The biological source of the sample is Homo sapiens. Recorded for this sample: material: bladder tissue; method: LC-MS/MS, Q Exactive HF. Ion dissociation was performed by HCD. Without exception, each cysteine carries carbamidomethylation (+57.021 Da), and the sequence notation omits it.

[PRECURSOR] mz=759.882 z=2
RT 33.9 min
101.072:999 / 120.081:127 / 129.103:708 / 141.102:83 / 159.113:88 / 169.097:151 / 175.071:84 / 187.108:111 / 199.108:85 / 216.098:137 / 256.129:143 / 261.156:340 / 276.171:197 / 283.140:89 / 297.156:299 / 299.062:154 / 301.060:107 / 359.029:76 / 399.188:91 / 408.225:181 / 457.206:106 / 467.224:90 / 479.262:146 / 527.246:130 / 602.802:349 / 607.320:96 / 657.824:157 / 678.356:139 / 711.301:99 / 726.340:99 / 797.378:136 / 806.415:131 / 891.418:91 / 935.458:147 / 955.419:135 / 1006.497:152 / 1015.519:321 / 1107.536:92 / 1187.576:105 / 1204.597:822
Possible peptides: {"VSQPTAEQAQAFKN": "very strong, 99%"}
PTMs: none; Intensity explained: 69%; Measured neutral mass: 1517.749 Da
Explained peaks:
101.072:999 [imm. Q] / 120.081:127 [imm. F] / 129.103:708 [unassigned] / 141.102:83 [unassigned] / 159.113:88 [a(2)] / 169.097:151 [b(2)-H2O] / 175.071:84 [unassigned] / 187.108:111 [b(2)] / 199.108:85 [internal-PT] / 216.098:137 [internal-SQ] / 256.129:143 [unassigned] / 261.156:340 [y(2)] / 276.171:197 [internal-FK] / 283.140:89 [unassigned] / 297.156:299 [b(3)-H2O] / 299.062:154 [unassigned] / 301.060:107 [unassigned] / 359.029:76 [unassigned] / 399.188:91 [internal-PTAE] / 408.225:181 [y(3)] / 457.206:106 [internal-EQAQ] / 467.224:90 [unassigned] / 479.262:146 [y(4)] / 527.246:130 [internal-PTAEQ] / 602.802:349 [y(11)²⁺] / 607.320:96 [y(5)] / 657.824:157 [y(12)-H2O²⁺] / 678.356:139 [y(6)] / 711.301:99 [unassigned] / 726.340:99 [unassigned] / 797.378:136 [unassigned] / 806.415:131 [y(7)] / 891.418:91 [unassigned] / 935.458:147 [y(8)] / 955.419:135 [unassigned] / 1006.497:152 [y(9)] / 1015.519:321 [unassigned] / 1107.536:92 [y(10)] / 1187.576:105 [y(11)-NH3] / 1204.597:822 [y(11)]